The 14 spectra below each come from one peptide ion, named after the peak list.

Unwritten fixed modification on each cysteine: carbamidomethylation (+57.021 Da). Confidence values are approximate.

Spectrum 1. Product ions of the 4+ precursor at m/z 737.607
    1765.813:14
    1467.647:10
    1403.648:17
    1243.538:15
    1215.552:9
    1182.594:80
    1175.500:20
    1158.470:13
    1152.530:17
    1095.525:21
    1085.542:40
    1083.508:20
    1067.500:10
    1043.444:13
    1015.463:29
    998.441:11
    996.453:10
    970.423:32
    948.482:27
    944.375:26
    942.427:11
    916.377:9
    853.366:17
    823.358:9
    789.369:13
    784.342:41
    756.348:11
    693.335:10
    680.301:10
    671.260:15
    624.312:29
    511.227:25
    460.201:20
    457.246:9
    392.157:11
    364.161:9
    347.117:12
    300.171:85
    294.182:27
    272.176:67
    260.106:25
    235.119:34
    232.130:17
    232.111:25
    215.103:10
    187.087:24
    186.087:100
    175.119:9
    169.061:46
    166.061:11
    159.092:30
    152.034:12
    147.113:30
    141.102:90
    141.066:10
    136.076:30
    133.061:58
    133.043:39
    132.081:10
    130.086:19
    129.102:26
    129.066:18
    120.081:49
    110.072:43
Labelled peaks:
ion	m/z
imm(H)	110.072
imm(F)	120.081
y_1-H2O+	129.102
y_1-NH3+	130.086
imm(Y)	136.076
y_1+	147.113
b_2-NH3+	169.061
b_2+	186.087
y_2+	294.182
y_3+	457.246
y_7+	948.482
y_8+	1085.542
y_9+	1182.594
b_17+	1765.813
Peptide: GQLSDALTHYHAAVEGDPHNYLTYFK
Est. probability: 90%
Molecular formula: C134H191N35O41 | Matched intensity: 33% | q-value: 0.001

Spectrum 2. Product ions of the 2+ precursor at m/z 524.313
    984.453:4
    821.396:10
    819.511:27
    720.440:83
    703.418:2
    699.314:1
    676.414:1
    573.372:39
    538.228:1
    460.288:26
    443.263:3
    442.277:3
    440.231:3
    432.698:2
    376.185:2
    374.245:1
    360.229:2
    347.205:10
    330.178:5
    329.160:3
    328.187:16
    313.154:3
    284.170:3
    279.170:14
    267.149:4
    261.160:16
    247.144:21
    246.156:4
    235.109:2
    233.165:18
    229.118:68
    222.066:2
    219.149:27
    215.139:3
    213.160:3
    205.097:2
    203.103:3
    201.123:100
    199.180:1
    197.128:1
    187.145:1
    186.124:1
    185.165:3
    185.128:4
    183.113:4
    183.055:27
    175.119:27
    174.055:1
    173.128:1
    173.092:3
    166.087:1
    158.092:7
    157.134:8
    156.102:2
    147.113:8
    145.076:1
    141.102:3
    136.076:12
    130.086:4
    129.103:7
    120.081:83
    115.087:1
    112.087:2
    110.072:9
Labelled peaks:
ion	m/z
imm(R-NH3)	112.087
imm(F)	120.081
y_1-NH3+	158.092
internal-TA	173.092
y_1+	175.119
internal-LV-CO	185.165
internal-LT-CO	187.145
internal-LT-H2O	197.128
a_2+	201.123
internal-LV	213.160
internal-LT	215.139
internal-VF-CO	219.149
b_2+	229.118
internal-FI-CO	233.165
y_2+	246.156
internal-VF	247.144
internal-FI	261.160
b_3+	328.187
y_3-NH3+	330.178
y_3+	347.205
internal-LVF	360.229
internal-FIL	374.245
y_4-H2O+	442.277
y_4-NH3+	443.263
y_4+	460.288
y_5+	573.372
y_6-NH3+	703.418
y_6+	720.440
y_7+	819.511
Peptide: DLVFILTAR
Est. probability: 99%
Molecular formula: C49H82N12O13 | Matched intensity: 79% | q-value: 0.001

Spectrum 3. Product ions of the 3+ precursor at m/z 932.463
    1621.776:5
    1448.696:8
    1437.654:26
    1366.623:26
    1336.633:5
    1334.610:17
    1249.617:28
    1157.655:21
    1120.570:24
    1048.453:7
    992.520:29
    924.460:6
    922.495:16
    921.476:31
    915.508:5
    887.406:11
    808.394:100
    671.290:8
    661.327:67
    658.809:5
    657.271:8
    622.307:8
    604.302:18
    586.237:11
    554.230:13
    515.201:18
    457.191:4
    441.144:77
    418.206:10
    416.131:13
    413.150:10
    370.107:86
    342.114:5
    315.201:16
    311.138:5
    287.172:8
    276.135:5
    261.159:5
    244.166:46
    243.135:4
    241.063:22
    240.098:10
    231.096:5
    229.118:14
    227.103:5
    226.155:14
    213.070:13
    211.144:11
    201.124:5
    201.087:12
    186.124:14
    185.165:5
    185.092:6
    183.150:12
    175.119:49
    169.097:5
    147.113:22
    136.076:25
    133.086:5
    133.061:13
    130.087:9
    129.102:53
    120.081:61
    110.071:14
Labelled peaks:
ion	m/z
imm(F)	120.081
y_1+	175.119
b_3+	287.172
y_3+	418.206
y_5+	604.302
b_12-H2O++	658.809
y_6+	661.327
internal-PLSEED	671.290
y_7+	808.394
y_8+	921.476
y_9+	992.520
y_10+	1120.570
y_11+	1249.617
b_12+	1334.610
Peptide: TGKPLSEEDFTEIVEQAIFGSVQDR
Est. probability: 90%
Molecular formula: C122H191N31O44 | Matched intensity: 37% | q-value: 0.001

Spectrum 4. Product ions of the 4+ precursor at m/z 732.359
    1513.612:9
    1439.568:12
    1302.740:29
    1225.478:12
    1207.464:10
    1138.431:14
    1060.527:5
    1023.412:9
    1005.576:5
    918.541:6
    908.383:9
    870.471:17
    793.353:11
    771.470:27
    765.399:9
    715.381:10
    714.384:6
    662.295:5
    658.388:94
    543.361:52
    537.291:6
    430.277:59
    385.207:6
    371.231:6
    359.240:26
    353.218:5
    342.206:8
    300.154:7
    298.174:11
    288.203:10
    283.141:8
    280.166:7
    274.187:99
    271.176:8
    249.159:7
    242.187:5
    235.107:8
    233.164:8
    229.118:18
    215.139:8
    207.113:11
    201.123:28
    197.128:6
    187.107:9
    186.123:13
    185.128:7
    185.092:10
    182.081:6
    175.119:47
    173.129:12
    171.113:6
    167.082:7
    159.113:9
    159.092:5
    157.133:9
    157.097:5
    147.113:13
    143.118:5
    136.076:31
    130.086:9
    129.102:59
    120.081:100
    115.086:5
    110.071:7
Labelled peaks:
ion	m/z
imm(F)	120.081
internal-PS-CO	157.097
internal-LA-CO	157.133
internal-SV-CO	159.113
internal-PS-H2O	167.082
internal-SL-CO	173.129
y_1+	175.119
internal-PS	185.092
internal-LA	185.128
internal-GK	186.123
internal-SV	187.107
internal-SL	201.123
internal-SF-CO	207.113
internal-LD	229.118
internal-SF	235.107
b_2+	242.187
y_2-NH3+	271.176
internal-PSL-H2O	280.166
y_2+	288.203
internal-PSL	298.174
internal-DLA	300.154
b_3-H2O+	353.218
y_3+	359.240
b_3+	371.231
internal-PSLS	385.207
y_4+	430.277
y_5+	543.361
y_6+	658.388
y_7+	771.470
b_6+	793.353
b_7+	908.383
y_8+	918.541
y_9+	1005.576
b_8+	1023.412
b_9+	1138.431
b_10-H2O+	1207.464
b_10+	1225.478
y_12+	1302.740
b_12+	1439.568
Peptide: KLECFDDDDSVDGKPSLSFLDLAAIR
Est. probability: 99%
Molecular formula: C127H200N32O45S | Matched intensity: 67% | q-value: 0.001

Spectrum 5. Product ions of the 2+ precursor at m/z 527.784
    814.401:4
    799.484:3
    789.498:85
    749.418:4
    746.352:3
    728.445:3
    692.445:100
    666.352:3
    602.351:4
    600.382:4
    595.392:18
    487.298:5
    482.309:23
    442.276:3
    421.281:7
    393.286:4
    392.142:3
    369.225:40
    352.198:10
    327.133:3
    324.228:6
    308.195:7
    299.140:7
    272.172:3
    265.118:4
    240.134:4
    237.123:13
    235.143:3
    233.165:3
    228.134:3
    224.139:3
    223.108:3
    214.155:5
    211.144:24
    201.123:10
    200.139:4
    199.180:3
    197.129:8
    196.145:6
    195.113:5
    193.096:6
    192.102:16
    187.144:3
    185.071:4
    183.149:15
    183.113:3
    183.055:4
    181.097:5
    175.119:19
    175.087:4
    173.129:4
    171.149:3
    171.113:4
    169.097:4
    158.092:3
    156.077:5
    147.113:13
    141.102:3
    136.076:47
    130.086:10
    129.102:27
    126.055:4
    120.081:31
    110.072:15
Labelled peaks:
ion	m/z
imm(F)	120.081
y_1-H2O+	129.102
y_1-NH3+	130.086
y_1+	147.113
a_2+	214.155
b_2-H2O+	224.139
y_6-CH4SO+	602.351
y_6+	666.352
y_7-CH4SO+	749.418
Peptide: QLFSIM[Oxidation]ATK
Est. probability: 90%
Molecular formula: C47H79N11O14S | Matched intensity: 14% | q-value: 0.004

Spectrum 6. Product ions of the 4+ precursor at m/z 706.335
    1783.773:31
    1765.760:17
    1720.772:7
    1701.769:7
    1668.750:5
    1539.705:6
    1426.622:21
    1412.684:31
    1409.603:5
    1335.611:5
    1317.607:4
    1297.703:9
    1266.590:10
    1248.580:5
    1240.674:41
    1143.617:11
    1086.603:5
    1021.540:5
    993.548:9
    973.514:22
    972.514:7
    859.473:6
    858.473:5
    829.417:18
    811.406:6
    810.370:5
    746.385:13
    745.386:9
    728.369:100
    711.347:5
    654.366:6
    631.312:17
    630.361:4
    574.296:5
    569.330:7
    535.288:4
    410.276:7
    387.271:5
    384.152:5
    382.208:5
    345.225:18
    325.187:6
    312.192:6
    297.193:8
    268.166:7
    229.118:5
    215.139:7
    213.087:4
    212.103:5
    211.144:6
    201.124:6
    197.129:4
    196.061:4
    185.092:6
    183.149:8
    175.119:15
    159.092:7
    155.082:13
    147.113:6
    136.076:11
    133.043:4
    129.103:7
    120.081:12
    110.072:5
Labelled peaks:
ion	m/z
imm(H)	110.072
imm(C(cam))	133.043
internal-PG	155.082
y_1+	175.119
internal-PL-CO	183.149
internal-PS	185.092
internal-LT-H2O	197.129
internal-SL	201.124
internal-PL	211.144
b_2-CH4SO+	213.087
internal-LT	215.139
internal-DI	229.118
internal-PLT	312.192
y_3+	345.225
internal-PGND	384.152
y_5+	574.296
y_6+	631.312
y_7-NH3+	711.347
y_7+	728.369
y_22+++	811.406
y_8+	829.417
y_10-H2O+	1021.540
b_11-H2O+	1248.580
b_11+	1266.590
b_12-NH3+	1409.603
b_12+	1426.622
b_13+	1539.705
b_14+	1668.750
b_15-H2O+	1765.760
b_15+	1783.773
Peptide: EM[Oxidation]NDGHRPSLLCIEDPLTPGNDIGR
Est. probability: 99%
Molecular formula: C116H188N36O42S2 | Matched intensity: 55% | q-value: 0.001

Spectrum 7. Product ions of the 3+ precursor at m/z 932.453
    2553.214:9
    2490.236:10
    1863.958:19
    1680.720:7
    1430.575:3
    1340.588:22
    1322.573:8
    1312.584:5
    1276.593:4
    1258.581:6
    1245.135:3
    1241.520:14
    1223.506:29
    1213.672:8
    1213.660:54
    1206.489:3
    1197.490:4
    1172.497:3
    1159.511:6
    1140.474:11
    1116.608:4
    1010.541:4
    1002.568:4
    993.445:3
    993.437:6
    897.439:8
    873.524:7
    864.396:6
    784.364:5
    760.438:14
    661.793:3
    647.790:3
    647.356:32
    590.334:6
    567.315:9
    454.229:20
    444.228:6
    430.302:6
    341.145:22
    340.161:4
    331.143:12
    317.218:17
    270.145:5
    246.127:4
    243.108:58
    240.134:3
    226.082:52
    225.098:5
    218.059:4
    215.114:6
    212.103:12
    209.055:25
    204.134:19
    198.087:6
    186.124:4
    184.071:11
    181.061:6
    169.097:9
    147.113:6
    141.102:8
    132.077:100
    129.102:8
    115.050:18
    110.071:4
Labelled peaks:
ion	m/z
imm(H)	110.071
y_1-H2O+	129.102
y_1+	147.113
y_2-H2O+	186.124
y_2+	204.134
a_2+	215.114
b_2-H2O+	225.098
b_2-NH3+	226.082
b_2+	243.108
internal-PAT	270.145
y_3+	317.218
internal-IGC	331.143
b_3+	340.161
internal-PNE	341.145
y_4+	430.302
internal-LIGC	444.228
internal-PNEL	454.229
internal-PNELI	567.315
y_5+	590.334
y_6+	647.356
y_7+	760.438
b_8-H2O+	864.396
y_8+	873.524
y_9+	1002.568
y_10+	1116.608
y_11+	1213.660
Peptide: NQPATNQQSHEM[Oxidation]TVPNELIGCIIGK
Est. probability: 99%
Molecular formula: C116H191N35O41S2 | Matched intensity: 48% | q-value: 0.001

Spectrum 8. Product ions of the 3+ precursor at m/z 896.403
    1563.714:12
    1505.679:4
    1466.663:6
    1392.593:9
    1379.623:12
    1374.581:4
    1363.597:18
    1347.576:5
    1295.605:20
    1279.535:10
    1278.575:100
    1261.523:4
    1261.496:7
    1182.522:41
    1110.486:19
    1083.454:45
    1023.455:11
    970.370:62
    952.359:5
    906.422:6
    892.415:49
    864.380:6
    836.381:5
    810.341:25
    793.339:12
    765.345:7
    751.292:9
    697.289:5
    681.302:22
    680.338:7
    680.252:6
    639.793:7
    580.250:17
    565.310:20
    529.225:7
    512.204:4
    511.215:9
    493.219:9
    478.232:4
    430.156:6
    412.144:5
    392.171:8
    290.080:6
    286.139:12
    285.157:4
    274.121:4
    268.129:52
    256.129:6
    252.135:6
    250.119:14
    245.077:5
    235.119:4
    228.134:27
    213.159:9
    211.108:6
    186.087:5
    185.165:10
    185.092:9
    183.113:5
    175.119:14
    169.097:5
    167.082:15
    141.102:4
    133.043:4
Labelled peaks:
ion	m/z
imm(C(cam))	133.043
internal-AP-CO	141.102
internal-AP	169.097
y_1+	175.119
internal-IV-CO	185.165
internal-AN	186.087
internal-IV	213.159
internal-PH	235.119
b_2+	245.077
internal-IC	274.121
internal-ANV	285.157
internal-CE	290.080
y_3+	392.171
b_4-H2O+	412.144
b_4+	430.156
y_4+	493.219
b_5-H2O+	511.215
b_5+	529.225
y_5+	580.250
y_11-NH3++	639.793
internal-PHNCNG	680.252
y_6+	681.302
y_7+	810.341
y_8-H2O+	952.359
y_8+	970.370
y_9+	1083.454
y_10+	1182.522
b_12-H2O+	1261.496
y_11-NH3+	1278.575
y_11+	1295.605
b_13-H2O+	1374.581
b_13+	1392.593
b_14+	1505.679
Peptide: EDANVAPHNCNGIIVICETSTGCR
Est. probability: 99%
Molecular formula: C107H175N35O40S3 | Matched intensity: 56% | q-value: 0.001

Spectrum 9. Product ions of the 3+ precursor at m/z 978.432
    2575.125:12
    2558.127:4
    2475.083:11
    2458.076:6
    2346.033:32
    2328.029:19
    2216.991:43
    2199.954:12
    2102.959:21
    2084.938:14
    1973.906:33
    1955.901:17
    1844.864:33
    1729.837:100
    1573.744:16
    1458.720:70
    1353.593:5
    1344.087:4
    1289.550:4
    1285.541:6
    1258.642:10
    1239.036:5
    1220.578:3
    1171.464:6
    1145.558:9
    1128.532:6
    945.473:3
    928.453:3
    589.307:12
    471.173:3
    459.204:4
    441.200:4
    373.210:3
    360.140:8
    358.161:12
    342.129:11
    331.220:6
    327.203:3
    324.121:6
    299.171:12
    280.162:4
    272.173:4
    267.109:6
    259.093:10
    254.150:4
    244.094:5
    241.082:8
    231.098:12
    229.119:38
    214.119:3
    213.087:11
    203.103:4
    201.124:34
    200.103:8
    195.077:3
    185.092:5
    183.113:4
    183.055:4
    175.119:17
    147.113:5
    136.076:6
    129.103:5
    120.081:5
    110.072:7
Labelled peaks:
ion	m/z
y_1+	175.119
a_2+	201.124
internal-ET-CO	203.103
internal-ET-H2O	213.087
b_2+	229.119
internal-ET	231.098
internal-EE-H2O	241.082
internal-EN	244.094
internal-EE	259.093
y_2+	331.220
internal-EET-H2O	342.129
b_3+	358.161
internal-EET	360.140
b_4-H2O+	441.200
b_4+	459.204
y_4+	589.307
y_7-NH3+	928.453
y_7+	945.473
y_9-NH3+	1128.532
y_9+	1145.558
y_10+	1258.642
y_23-H2O++	1344.087
y_12+	1458.720
y_13+	1573.744
y_15+	1729.837
y_16+	1844.864
y_17-H2O+	1955.901
y_17+	1973.906
y_18-H2O+	2084.938
y_18+	2102.959
y_19-NH3+	2199.954
y_19+	2216.991
y_20-H2O+	2328.029
y_20+	2346.033
y_21+	2475.083
y_22-H2O+	2558.127
Peptide: VEETEENEEDGVDAEIAELQDEERR
Est. probability: 99%
Molecular formula: C117H185N33O55 | Matched intensity: 82% | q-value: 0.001

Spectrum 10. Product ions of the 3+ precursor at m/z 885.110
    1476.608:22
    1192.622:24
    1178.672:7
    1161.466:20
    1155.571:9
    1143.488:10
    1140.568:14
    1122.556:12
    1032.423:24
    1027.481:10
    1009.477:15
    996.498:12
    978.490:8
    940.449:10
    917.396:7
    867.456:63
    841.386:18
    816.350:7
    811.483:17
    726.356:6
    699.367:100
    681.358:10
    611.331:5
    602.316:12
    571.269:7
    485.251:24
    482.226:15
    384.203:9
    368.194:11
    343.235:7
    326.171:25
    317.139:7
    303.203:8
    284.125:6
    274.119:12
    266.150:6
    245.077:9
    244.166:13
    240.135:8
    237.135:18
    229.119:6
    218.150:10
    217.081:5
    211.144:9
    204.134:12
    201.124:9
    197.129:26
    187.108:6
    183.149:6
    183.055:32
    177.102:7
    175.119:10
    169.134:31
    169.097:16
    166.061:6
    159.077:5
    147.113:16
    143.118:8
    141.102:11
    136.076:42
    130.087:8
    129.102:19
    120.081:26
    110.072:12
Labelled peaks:
ion	m/z
imm(H)	110.072
imm(F)	120.081
y_1-H2O+	129.102
y_1-NH3+	130.087
imm(Y)	136.076
internal-PA-CO	141.102
y_1+	147.113
internal-GT	159.077
internal-PA	169.097
internal-PV-CO	169.134
internal-VS	187.108
internal-PV	197.129
y_2-NH3+	201.124
internal-TD	217.081
y_2+	218.150
internal-LD	229.119
b_2+	237.135
internal-PAP	266.150
internal-PVE	326.171
b_3+	384.203
internal-PPATD	482.226
y_6+	602.316
b_6+	611.331
y_7-H2O+	681.358
y_7+	699.367
b_7+	726.356
b_8+	841.386
y_9+	867.456
b_9+	940.449
y_10-H2O+	978.490
y_10+	996.498
b_10-H2O+	1009.477
b_10+	1027.481
b_11-H2O+	1122.556
b_11+	1140.568
y_12+	1192.622
Peptide: VHFGGLDDVSLYGTPVEPAPPATDAK
Est. probability: 99%
Molecular formula: C120H181N29O39 | Matched intensity: 67% | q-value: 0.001

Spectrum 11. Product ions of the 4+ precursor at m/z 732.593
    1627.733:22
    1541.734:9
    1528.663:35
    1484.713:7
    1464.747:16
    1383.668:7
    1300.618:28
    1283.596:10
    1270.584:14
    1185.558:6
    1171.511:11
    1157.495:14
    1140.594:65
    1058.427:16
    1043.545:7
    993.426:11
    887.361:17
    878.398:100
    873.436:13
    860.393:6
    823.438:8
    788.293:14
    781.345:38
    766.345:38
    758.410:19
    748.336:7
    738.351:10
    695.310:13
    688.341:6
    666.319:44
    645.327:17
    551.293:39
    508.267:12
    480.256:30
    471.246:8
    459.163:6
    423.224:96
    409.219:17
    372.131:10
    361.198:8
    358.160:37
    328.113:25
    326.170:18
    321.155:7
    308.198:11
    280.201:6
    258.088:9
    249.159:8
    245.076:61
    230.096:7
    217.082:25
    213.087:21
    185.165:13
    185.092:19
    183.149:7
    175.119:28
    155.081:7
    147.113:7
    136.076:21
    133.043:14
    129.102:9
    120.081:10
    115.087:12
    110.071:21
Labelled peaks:
ion	m/z
imm(H)	110.071
imm(Y)	136.076
y_1+	175.119
internal-PD-CO	185.092
internal-PD	213.087
a_2+	217.082
b_2+	245.076
internal-PPI	308.198
y_2-NH3+	321.155
internal-PID	326.170
internal-DPD	328.113
b_3+	358.160
y_3+	409.219
internal-PPID	423.224
b_4+	471.246
y_4+	480.256
y_5+	551.293
y_6+	666.319
y_7+	781.345
y_8-H2O+	860.393
y_8+	878.398
y_9+	993.426
y_11-H2O+	1185.558
y_12-NH3+	1283.596
y_12+	1300.618
b_14+	1528.663
b_15+	1627.733
Peptide: DELLAAQPDHDAHDVPPIDPDDAAAYR
Est. probability: 99%
Molecular formula: C126H187N35O46 | Matched intensity: 62% | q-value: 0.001

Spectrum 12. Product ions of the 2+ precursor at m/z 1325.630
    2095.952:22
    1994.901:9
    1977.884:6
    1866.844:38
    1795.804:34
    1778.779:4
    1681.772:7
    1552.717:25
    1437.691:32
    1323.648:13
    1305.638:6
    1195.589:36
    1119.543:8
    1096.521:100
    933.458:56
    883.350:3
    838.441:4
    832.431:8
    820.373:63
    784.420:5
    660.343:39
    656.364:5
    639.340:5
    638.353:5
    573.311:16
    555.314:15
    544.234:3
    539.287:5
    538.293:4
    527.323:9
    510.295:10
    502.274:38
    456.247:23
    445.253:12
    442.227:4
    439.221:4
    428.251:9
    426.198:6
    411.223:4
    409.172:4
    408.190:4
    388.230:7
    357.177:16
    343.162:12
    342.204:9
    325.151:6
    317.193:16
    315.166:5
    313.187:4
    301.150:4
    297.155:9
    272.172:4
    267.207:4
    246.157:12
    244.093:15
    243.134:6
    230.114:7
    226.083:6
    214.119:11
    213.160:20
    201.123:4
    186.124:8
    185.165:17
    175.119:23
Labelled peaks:
ion	m/z
y_1+	175.119
a_2+	185.165
internal-NV-CO	186.124
internal-VT	201.123
b_2+	213.160
internal-NV	214.119
internal-EN-H2O	226.083
internal-TQ	230.114
internal-LE	243.134
internal-EN	244.093
y_2+	246.157
internal-NVT-H2O	297.155
internal-TQA	301.150
internal-NVT	315.166
y_3+	317.193
internal-ENV-H2O	325.151
b_3+	342.204
internal-ENV	343.162
internal-LEN	357.177
y_4+	388.230
a_4+	428.251
b_4-NH3+	439.221
y_5+	445.253
b_4+	456.247
y_6+	502.274
a_5+	527.323
b_5-NH3+	538.293
b_5+	555.314
y_7+	573.311
b_6-H2O+	638.353
b_6-NH3+	639.340
b_6+	656.364
y_8+	660.343
b_7+	784.420
y_9+	820.373
y_10+	933.458
y_11+	1096.521
y_12+	1195.589
y_13-H2O+	1305.638
y_13+	1323.648
y_14+	1437.691
y_15+	1552.717
y_16+	1681.772
y_17-NH3+	1778.779
y_17+	1795.804
y_18+	1866.844
y_19-NH3+	1977.884
y_19+	1994.901
y_20+	2095.952
Peptide: VLENVTQANEDNQVYLCSAGGAAAR
Est. probability: 99%
Molecular formula: C109H176N34O41S | Matched intensity: 92% | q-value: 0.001

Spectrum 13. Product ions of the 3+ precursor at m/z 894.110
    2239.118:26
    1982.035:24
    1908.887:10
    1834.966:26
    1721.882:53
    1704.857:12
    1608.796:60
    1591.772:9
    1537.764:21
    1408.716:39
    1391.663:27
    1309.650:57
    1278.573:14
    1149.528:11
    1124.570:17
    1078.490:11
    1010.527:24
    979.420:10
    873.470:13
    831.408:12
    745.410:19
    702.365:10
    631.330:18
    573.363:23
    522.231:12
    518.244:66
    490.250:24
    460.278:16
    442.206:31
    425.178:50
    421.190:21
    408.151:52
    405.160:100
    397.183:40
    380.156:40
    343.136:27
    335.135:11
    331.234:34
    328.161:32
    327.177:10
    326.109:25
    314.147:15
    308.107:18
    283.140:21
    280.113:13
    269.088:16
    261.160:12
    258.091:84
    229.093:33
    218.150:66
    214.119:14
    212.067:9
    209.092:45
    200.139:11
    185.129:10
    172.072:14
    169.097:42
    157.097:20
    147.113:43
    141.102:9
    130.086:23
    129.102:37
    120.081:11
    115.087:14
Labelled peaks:
ion	m/z
imm(F)	120.081
a_2+	129.102
y_1-NH3+	130.086
y_1+	147.113
b_2+	157.097
internal-GN	172.072
internal-IA	185.129
y_2-H2O+	200.139
b_3+	214.119
y_2+	218.150
internal-NN	229.093
internal-PC	258.091
internal-FI	261.160
internal-CF-CO	280.113
internal-CF	308.107
b_4+	328.161
y_3+	331.234
internal-GGNN	343.136
internal-PCF	405.160
internal-CFI	421.190
b_5-NH3+	425.178
b_5+	442.206
y_4+	460.278
internal-PCFI	518.244
b_6-NH3+	522.231
y_5+	573.363
internal-PCFII	631.330
internal-PCFIIA	702.365
y_7+	745.410
y_8+	873.470
y_9+	1010.527
y_10+	1124.570
y_12+	1309.650
y_13+	1408.716
y_14+	1537.764
y_15-NH3+	1591.772
y_15+	1608.796
y_16-NH3+	1704.857
y_16+	1721.882
y_17+	1834.966
y_18+	1982.035
y_20+	2239.118
Peptide: VGGNNPCFIIAEVGQNHQGDIEIAK
Est. probability: 99%
Molecular formula: C115H182N34O38S | Matched intensity: 73% | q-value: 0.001

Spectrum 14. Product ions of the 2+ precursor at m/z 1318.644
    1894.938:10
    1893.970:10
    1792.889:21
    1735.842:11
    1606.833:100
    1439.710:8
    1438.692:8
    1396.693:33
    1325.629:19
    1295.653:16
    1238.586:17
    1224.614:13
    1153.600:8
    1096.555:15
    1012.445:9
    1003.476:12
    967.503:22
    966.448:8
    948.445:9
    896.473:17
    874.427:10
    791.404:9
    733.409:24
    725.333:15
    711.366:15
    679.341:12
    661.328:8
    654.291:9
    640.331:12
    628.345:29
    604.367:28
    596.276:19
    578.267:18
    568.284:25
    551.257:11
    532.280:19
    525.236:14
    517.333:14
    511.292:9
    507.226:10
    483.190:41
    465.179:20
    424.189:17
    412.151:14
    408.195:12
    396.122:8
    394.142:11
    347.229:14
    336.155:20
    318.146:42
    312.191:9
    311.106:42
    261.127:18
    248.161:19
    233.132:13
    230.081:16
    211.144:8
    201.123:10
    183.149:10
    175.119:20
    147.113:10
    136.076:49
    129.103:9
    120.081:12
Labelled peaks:
ion	m/z
imm(F)	120.081
y_1-H2O+	129.103
imm(Y)	136.076
y_1+	147.113
internal-PI-CO	183.149
internal-VT	201.123
internal-PI	211.144
internal-M[Oxidation]L-CO	233.132
y_2+	248.161
internal-M[Oxidation]L	261.127
internal-YM[Oxidation]	311.106
internal-PIT	312.191
b_3-H2O+	318.146
b_3+	336.155
y_3+	347.229
internal-TYM[Oxidation]-H2O	394.142
internal-M[Oxidation]LF	408.195
internal-TYM[Oxidation]	412.151
internal-YM[Oxidation]L	424.189
b_4-H2O+	465.179
b_4+	483.190
internal-PITAQ	511.292
y_5+	517.333
internal-TYM[Oxidation]L	525.236
b_5-CH4SO+	532.280
a_5+	568.284
b_5-H2O+	578.267
b_5+	596.276
y_6+	604.367
internal-PITAQE	640.331
b_6-CH4SO+	679.341
b_6-H2O+	725.333
y_7+	733.409
y_8+	896.473
y_9+	967.503
b_9-H2O+	1012.445
y_10+	1096.555
y_11+	1224.614
y_12+	1295.653
y_13+	1396.693
y_15+	1606.833
y_17+	1792.889
y_18+	1893.970
Peptide: ATYM[Oxidation]LFTGEPITAQEAYESGLVTK
Est. probability: 99%
Molecular formula: C118H182N26O40S | Matched intensity: 77% | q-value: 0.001

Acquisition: Organisms in this study: Spodoptera frugiperda and Trichoplusia ni. The protein sample was treated with trypsin for digestion. The peak lists were processed by MaxQuant, which moves fragments of known charge to their 1+ m/z.